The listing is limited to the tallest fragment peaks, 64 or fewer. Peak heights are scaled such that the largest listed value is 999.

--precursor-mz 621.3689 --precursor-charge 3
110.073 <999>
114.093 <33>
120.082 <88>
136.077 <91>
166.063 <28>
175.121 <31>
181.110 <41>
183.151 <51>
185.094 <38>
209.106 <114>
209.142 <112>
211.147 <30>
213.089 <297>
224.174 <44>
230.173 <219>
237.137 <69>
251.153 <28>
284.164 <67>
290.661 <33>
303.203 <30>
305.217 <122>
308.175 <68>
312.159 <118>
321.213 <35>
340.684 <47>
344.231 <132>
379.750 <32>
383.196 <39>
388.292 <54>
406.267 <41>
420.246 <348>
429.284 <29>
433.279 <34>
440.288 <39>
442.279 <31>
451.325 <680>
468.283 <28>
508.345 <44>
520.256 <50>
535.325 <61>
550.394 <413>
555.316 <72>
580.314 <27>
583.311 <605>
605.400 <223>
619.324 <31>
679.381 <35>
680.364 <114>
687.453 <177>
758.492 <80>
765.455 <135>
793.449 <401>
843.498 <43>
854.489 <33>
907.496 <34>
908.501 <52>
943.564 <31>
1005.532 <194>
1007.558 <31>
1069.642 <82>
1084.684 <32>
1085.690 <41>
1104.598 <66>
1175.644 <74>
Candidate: no confident match

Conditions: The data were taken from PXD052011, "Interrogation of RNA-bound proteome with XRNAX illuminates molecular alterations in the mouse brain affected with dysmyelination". Sample organism: Mus musculus. The sample: material: whole brain. The peptides result from digestion with trypsin. Instrument: Q Exactive HF-X, HCD.